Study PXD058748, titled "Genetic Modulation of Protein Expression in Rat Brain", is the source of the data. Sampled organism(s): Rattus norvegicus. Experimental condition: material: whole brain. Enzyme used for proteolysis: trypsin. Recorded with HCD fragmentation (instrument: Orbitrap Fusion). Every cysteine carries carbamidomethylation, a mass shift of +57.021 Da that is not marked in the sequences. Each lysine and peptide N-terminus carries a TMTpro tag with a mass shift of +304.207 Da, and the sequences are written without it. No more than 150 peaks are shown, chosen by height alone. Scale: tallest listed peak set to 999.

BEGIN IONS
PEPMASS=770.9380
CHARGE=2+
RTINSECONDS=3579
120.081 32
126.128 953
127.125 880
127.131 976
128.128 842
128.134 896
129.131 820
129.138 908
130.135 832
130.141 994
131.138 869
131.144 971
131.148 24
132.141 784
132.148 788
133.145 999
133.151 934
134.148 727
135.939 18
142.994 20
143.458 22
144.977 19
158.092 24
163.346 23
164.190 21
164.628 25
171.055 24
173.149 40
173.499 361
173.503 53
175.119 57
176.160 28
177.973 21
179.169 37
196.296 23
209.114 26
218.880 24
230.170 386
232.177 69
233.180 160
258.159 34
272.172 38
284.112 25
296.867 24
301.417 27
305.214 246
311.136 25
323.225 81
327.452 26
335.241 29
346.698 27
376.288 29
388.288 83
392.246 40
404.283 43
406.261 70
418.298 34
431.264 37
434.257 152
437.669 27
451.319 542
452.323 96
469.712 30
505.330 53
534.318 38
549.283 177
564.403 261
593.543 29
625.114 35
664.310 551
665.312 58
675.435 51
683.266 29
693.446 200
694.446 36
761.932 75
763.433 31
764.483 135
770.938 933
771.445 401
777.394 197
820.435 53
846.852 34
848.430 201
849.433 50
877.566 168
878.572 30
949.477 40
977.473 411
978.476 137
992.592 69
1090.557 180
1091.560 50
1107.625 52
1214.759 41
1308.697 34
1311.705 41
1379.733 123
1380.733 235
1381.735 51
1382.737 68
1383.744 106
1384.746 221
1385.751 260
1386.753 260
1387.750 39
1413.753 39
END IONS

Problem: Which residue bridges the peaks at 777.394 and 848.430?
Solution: Gap 71.036: alanine (A), residue mass 71.037.

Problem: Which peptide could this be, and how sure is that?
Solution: EDDLAELK
Posterior probability: 99%

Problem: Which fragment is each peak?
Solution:
- 451.319: y1
- 564.403: y2
- 693.446: y3
- 764.483: y4
- 877.566: y5
- 992.592: y6
- 1107.625: y7
- 434.257: b1
- 549.283: b2
- 664.310: b3
- 777.394: b4
- 848.430: b5
- 977.473: b6
- 1090.557: b7
- 675.435: y3-H2O
- 406.261: a1
- 820.435: a5
- 949.477: a6
- 761.932: precursor-H2O 2+
- 770.938: precursor 2+
- 305.214: whole tag
- 126.128: reporter
- 127.125: reporter
- 127.131: reporter
- 128.128: reporter
- 128.134: reporter
- 129.131: reporter
- 129.138: reporter
- 130.135: reporter
- 130.141: reporter
- 131.138: reporter
- 131.144: reporter
- 131.148: reporter
- 132.141: reporter
- 132.148: reporter
- 133.145: reporter
- 133.151: reporter
- 134.148: reporter
- 452.323: y1 isotope
- 665.312: b3 isotope
- 694.446: y3 isotope
- 771.445: precursor 2+ isotope
- 849.433: b5 isotope
- 878.572: y5 isotope
- 978.476: b6 isotope
- 1091.560: b7 isotope

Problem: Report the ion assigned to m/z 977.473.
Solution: The annotation at m/z 977.473 is b6, which stands for the first 6 residues (EDDLAE), charge 1+.

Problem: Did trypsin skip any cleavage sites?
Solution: Zero missed sites.